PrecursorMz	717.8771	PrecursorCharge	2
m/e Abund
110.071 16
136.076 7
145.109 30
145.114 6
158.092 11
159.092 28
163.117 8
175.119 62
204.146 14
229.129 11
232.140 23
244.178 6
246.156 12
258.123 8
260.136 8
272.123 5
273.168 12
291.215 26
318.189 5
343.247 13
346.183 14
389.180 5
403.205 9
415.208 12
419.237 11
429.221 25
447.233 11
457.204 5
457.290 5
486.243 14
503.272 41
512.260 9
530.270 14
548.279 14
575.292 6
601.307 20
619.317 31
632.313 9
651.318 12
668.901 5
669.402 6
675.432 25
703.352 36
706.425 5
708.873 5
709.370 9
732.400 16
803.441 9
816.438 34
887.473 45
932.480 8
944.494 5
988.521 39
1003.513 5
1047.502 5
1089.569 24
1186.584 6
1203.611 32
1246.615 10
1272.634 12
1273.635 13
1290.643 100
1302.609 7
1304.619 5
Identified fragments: 175.119 (y1 +R); 246.156 (y2 +A); 503.272 (y4 +AW); 632.313 (y5 +E); 703.352 (y6 +A); 816.438 (y7 +I); 887.473 (y8 +A); 988.521 (y9 +T); 1089.569 (y10 +T); 1203.611 (y11 +N); 232.140 (b1 +[+144.1021]-S); 346.183 (b2 +N); 447.233 (b3 +T); 548.279 (b4 +T); 619.317 (b5 +A); 732.400 (b6 +I); 803.441 (b7 +A); 932.480 (b8 +E); 1003.513 (b9 +A); 158.092 (y1-NH3); 229.129 (y2-NH3); 415.208 (y3-NH3); 486.243 (y4-NH3); 1186.584 (y11-NH3); 429.221 (b3-H2O); 530.270 (b4-H2O); 601.307 (b5-H2O); 204.146 (a1); 318.189 (a2); 419.237 (a3); 708.873 (precursor-H2O++); 709.370 (precursor-NH3++); 258.123 (internal-AW); 272.123 (internal-AEA); 159.092 (imm. W); 145.109 (cleaved tag)
Match: [+144.1021]-SNTTAIAEAWAR (0.99)
Modified residues: an iTRAQ 4-plex tag on the N-terminus | Monoisotopic mass: 1433.7385 Da | Share of listed intensity explained: 66% | Bonds covered: 11 of 11 | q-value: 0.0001 | Precursor neutral mass: 1433.740 Da | Specificity: one end was not made by the enzyme | Residues whose order the peaks leave open: none

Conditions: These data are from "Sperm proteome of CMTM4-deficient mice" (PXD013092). The sample comes from Mus musculus. Sample details: material: sperm; itraq mix: Cmtm4 knockout and wild type. Digestion enzyme: trypsin. The spectra were recorded on Q Exactive.